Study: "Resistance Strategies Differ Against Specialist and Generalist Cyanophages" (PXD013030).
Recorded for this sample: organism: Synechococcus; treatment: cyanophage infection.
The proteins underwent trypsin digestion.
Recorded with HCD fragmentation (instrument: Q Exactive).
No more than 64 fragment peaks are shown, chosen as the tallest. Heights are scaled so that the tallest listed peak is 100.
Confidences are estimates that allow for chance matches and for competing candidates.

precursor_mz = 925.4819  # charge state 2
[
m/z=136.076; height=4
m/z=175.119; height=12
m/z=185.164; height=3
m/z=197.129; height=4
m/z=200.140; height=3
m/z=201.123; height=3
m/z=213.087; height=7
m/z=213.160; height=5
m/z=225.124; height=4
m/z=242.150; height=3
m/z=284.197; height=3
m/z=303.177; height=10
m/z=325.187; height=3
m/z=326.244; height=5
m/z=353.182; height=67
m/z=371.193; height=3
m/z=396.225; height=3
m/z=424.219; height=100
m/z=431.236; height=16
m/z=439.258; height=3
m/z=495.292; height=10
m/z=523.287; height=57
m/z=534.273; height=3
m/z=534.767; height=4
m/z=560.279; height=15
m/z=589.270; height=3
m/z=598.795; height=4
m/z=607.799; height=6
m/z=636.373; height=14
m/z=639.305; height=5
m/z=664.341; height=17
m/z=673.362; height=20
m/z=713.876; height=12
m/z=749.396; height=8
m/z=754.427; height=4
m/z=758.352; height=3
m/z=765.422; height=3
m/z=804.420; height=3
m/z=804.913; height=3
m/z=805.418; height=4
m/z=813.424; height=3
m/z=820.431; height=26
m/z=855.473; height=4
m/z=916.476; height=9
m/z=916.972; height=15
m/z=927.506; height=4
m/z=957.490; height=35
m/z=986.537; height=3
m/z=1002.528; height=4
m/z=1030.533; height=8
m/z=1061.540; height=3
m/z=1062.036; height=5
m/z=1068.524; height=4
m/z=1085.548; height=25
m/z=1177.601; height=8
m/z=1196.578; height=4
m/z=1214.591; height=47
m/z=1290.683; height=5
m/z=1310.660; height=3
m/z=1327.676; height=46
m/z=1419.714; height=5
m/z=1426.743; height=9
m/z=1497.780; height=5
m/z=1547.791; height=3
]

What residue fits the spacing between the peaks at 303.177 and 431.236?
Gap 128.059: glutamine (Q), residue mass 128.059.

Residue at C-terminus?
Arginine, i.e. R.

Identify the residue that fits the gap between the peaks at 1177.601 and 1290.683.
The difference is 113.082, which corresponds to leucine or isoleucine (L/I), residue mass 113.084.

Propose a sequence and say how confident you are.
(pyro)-QLQAVIEQHFLEQGAR
How sure: 99%

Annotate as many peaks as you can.
175.119 → y1
185.164 → int. VI-CO
197.129 → a2
213.160 → int. VI
225.124 → b2
242.150 → int. LQ
284.197 → int. AVI
303.177 → y3
325.187 → a3
353.182 → b3
371.193 → int. IEQ
396.225 → a4
424.219 → b4
431.236 → y4
495.292 → a5
523.287 → b5
534.273 → y9-H2O 2+
534.767 → y9-NH3 2+
560.279 → y5
598.795 → y10-H2O 2+
607.799 → y10 2+
636.373 → b6
664.341 → y11 2+
673.362 → y6
713.876 → y12 2+
749.396 → y13 2+
804.420 → y14-H2O 2+
804.913 → y14-NH3 2+
805.418 → y14-NH3 2+ M+1
813.424 → y14 2+
820.431 → y7
916.476 → precursor-H2O 2+
916.972 → precursor-NH3 2+
957.490 → y8
1002.528 → a9
1030.533 → b9
1068.524 → y9-NH3
1085.548 → y9
1177.601 → b10
1196.578 → y10-H2O
1214.591 → y10
1290.683 → b11
1310.660 → y11-NH3
1327.676 → y11
1419.714 → b12
1426.743 → y12
1497.780 → y13
1547.791 → b13

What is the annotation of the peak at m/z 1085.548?
The peak at m/z 1085.548 comes from y9, that is, the last 9 residues (QHFLEQGAR), charge 1+.

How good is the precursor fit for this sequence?
Calculation gives m/z 925.4814, hence an error of +0.5 ppm.

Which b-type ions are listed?
b2, b3, b4, b5, b6, b9, b10, b11, b12 and b13.

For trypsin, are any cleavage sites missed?
Count: 0.